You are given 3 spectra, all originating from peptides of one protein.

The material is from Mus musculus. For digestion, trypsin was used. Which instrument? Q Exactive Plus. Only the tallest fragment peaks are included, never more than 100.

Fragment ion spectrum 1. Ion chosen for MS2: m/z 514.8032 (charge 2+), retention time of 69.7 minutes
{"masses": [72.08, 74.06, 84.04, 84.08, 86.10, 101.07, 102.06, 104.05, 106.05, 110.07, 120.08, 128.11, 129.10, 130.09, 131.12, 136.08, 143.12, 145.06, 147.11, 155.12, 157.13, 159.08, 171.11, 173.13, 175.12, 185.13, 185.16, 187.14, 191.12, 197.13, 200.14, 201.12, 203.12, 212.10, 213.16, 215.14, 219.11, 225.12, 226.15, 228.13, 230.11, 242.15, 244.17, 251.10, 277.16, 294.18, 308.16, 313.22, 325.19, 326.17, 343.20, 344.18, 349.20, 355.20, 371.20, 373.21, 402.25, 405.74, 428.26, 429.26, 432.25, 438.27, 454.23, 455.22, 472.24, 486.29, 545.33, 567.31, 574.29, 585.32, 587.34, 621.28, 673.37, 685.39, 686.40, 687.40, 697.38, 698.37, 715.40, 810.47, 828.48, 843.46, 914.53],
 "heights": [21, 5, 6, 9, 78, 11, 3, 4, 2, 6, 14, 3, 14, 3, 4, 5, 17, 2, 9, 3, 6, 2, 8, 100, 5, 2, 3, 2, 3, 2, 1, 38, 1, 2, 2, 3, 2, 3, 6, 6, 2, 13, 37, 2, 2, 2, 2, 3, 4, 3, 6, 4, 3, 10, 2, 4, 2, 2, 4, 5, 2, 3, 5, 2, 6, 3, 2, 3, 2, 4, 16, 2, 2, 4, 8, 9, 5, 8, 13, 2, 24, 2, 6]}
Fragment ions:
147.11	y1+ +K
244.17	y2+ +P
373.21	y3+ +E
486.29	y4+ +L
587.34	y5+ +T
715.40	y6+ +Q
828.48	y7+ +I
201.12	b2+ +TV
129.10	y1-H2O+
130.09	y1-NH3+
226.15	y2-H2O+
355.20	y3-H2O+
697.38	y6-H2O+
698.37	y6-NH3+
349.20	y6-H2O++
810.47	y7-H2O+
405.74	y7-H2O++
74.06	a1+
173.13	a2+
185.16	internal VI-CO
187.14	internal TL-CO
197.13	internal TL-H2O
212.10	internal QT-H2O
213.16	internal VI
215.14	internal TL
230.11	internal QT
242.15	internal IQ
325.19	internal IQT-H2O
326.17	internal TLE-H2O
343.20	internal IQT
344.18	internal TLE
472.24	internal QTLE
72.08	imm V
84.04	imm E-H2O
84.08	imm K-NH3
86.10	imm L/I
101.07	imm Q
102.06	imm E
Shortlist:
  TVIQTLEPK [very high, 99%]

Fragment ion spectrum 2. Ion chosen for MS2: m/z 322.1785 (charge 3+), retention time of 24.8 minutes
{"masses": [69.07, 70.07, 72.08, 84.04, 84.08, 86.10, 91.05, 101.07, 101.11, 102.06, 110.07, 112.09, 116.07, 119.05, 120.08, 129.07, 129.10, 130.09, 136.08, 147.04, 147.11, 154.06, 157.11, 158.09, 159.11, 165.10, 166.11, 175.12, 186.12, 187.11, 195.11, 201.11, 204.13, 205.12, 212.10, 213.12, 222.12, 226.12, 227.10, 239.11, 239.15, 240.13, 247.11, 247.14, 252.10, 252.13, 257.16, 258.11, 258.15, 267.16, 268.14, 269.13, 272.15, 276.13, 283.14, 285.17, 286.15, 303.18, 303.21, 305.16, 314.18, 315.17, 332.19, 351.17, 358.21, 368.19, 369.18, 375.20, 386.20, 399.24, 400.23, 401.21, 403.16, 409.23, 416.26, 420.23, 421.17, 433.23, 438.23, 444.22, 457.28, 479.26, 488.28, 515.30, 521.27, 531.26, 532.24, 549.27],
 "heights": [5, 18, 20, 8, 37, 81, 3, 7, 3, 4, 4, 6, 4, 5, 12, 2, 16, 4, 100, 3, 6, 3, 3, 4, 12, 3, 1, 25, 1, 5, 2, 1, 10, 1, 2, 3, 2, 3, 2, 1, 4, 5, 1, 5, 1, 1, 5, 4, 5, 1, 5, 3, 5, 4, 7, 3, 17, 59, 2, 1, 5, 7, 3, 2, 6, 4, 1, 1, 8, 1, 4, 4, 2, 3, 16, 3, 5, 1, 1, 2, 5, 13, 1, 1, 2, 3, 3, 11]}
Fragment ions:
175.12	y1+ +R
303.18	y2+ +Q
416.26	y3+ +I
257.16	b2+ +KQ
386.20	b3+ +E
549.27	b4+ +Y
157.11	y1-H2O+
158.09	y1-NH3+
285.17	y2-H2O+
286.15	y2-NH3+
399.24	y3-NH3+
239.15	b2-H2O+
240.13	b2-NH3+
120.08	b2-H2O++
368.19	b3-H2O+
531.26	b4-H2O+
532.24	b4-NH3+
101.11	a1+
358.21	a3+
521.27	a4+
258.11	internal QE
403.16	internal QEY-H2O
421.17	internal QEY
84.04	imm E-H2O
84.08	imm K-NH3
86.10	imm L/I
101.07	imm Q
102.06	imm E
112.09	imm R-NH3
136.08	imm Y
Shortlist:
  KQEYIQR [very high, 98%]

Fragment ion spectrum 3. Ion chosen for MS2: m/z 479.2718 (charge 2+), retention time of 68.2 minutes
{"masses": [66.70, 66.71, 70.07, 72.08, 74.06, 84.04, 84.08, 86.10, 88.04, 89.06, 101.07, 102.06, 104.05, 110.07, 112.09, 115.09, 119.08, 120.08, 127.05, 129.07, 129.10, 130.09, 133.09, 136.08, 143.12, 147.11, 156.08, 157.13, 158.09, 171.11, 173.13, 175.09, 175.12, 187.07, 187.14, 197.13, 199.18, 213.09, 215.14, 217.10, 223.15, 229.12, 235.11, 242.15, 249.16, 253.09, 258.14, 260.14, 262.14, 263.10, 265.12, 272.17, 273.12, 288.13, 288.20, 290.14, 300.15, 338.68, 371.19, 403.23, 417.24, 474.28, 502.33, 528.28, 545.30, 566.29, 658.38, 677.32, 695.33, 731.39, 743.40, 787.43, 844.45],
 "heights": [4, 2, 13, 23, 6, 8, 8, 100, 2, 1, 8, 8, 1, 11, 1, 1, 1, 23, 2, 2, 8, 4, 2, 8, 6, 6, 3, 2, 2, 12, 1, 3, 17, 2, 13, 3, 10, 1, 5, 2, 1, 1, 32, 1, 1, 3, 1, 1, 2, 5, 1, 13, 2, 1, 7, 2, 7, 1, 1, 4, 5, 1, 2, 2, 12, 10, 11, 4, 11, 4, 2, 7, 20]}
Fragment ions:
175.12	y1+ +R
288.20	y2+ +L
417.24	y3+ +E
545.30	y4+ +Q
658.38	y5+ +L
787.43	y6+ +E
844.45	y7+ +G
171.11	b2+ +LG
300.15	b3+ +E
158.09	y1-NH3+
528.28	y4-NH3+
143.12	a2+
187.07	internal GE
242.15	internal LQ
371.19	internal ELQ
84.04	imm E-H2O
86.10	imm L/I
101.07	imm Q
102.06	imm E
112.09	imm R-NH3
Shortlist:
  LGELQELR [very high, 99%]

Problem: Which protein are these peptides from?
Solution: Protein Hook homolog 2 (Hook2, Q7TMK6).

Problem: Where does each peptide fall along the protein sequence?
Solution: KQEYIQR (128-134), LGELQELR (321-328), TVIQTLEPK (607-615).

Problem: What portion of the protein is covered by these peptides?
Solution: They cover 3% of the protein, 24 of its 716 residues.